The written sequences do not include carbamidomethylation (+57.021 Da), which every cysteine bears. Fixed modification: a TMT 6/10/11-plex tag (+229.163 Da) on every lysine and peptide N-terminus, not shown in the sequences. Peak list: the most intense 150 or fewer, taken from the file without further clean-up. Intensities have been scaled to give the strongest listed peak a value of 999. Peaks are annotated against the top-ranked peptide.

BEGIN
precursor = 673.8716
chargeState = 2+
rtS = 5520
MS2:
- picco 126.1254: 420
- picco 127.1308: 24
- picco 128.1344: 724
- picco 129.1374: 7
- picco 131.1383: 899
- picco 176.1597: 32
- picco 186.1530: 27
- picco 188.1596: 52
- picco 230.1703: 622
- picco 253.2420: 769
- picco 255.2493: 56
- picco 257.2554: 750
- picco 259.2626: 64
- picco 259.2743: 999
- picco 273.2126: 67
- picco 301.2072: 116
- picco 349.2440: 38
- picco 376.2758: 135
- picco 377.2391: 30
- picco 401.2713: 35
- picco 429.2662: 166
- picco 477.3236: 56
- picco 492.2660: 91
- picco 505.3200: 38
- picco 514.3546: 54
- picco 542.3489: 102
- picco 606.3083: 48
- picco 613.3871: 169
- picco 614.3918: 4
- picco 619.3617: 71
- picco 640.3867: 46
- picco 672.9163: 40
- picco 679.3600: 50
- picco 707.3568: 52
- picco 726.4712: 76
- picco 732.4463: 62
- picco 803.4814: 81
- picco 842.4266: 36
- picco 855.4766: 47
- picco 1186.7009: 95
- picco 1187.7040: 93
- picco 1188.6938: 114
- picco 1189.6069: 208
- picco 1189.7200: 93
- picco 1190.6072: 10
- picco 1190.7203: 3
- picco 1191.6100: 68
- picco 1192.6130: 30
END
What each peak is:
* 376.2758 = y1+
* 477.3236 = y2+
* 640.3867 = y3+
* 855.4766 = y5+
* 377.2391 = b1+
* 492.2660 = b2+
* 606.3083 = b3+
* 707.3568 = b4+
* 349.2440 = a1+
* 679.3600 = a4+
* 230.1703 = tag ion
* 126.1254 = tag reporter
* 127.1308 = tag reporter
* 128.1344 = tag reporter
* 129.1374 = tag reporter
* 131.1383 = tag reporter
Peptide candidates:
- FDNTYTK (0.90)
Chemical formula: C56[13C]8H97N11[15N]2O18
Explained intensity: 42%
Cleavages seen: 6 of 6
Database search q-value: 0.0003
Organism: Mytilus galloprovincialis

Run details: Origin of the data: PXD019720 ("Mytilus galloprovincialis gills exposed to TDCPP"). The sample was obtained from Mytilus galloprovincialis. Sample details: run type: fraction series; material: gills; mixed conditions: control, solvent control (acetone) and TDCPP 10 µg/L at 7 and 28 days; extract: high pH reversed-phase peptide fraction; fraction: fraction 5. Proteins were digested with trypsin. The instrument was LTQ Orbitrap Elite.